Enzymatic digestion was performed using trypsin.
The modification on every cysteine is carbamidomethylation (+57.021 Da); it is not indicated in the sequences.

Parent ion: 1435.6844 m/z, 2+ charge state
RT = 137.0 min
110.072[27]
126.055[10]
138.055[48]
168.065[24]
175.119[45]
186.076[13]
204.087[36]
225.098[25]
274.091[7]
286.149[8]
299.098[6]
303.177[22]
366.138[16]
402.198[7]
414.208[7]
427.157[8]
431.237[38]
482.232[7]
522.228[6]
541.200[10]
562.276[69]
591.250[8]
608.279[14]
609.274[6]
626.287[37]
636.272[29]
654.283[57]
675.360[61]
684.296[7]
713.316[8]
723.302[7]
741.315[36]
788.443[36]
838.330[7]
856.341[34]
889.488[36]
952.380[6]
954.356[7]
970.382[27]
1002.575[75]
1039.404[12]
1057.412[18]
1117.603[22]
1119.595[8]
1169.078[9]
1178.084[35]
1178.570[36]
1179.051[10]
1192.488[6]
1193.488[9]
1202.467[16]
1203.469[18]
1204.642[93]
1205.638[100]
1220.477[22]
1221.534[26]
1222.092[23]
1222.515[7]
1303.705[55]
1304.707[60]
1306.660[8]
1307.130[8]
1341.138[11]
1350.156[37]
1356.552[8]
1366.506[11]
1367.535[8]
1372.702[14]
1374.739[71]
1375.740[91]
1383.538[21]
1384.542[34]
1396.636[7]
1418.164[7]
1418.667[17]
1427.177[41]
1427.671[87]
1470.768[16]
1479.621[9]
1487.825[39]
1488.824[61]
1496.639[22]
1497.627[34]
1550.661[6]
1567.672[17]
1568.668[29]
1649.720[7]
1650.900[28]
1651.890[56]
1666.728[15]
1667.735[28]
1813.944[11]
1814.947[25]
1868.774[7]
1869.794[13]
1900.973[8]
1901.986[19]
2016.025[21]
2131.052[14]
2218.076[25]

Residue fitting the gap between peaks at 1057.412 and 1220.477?
Gap: 163.065 | Match: tyrosine (Y) | Residue mass: 163.063

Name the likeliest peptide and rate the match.
GDSGLSHSDNSYYLAVSDLTLLMQQR - very strong, 99%

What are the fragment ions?
  110.07 Imm-H
  175.12 y_1
  225.10 internal-SH
  286.15 y_2-NH3
  299.10 b_4-H2O
  303.18 y_2
  414.21 y_3-NH3
  427.16 internal-SHSD
  431.24 y_3
  562.28 y_4
  626.29 a_7
  636.27 b_7-H2O
  654.28 b_7
  675.36 y_5
  713.32 a_8
  723.30 b_8-H2O
  741.32 b_8
  788.44 y_6
  838.33 b_9-H2O
  856.34 b_9
  889.49 y_7
  952.38 b_10-H2O
  970.38 b_10
  1002.58 y_8
  1039.40 b_11-H2O
  1057.41 b_11
  1117.60 y_9
  1192.49 a_12
  1202.47 b_12-H2O
  1203.47 b_12-H2O isotope
  1204.64 y_10
  1205.64 y_10 isotope
  1220.48 b_12
  1303.71 y_11
  1304.71 y_11 isotope
  1341.14 y_24-NH3²⁺
  1366.51 b_13-NH3
  1374.74 y_12
  1375.74 y_12 isotope
  1383.54 b_13
  1384.54 b_13 isotope
  1427.18 prec-NH3²⁺
  1427.67 prec-NH3²⁺ isotope
  1487.83 y_13
  1488.82 y_13 isotope
  1496.64 b_14
  1567.67 b_15
  1568.67 b_15 isotope
  1649.72 b_16-NH3
  1650.90 y_14
  1666.73 b_16
  1667.74 b_16 isotope
  1813.94 y_15
  1868.77 b_18
  1900.97 y_16

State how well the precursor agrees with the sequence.
Against the calculated m/z of 1435.6849, the error is -0.3 ppm.

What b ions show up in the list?
b7, b8, b9, b10, b11, b12, b13, b14, b15, b16 and b18.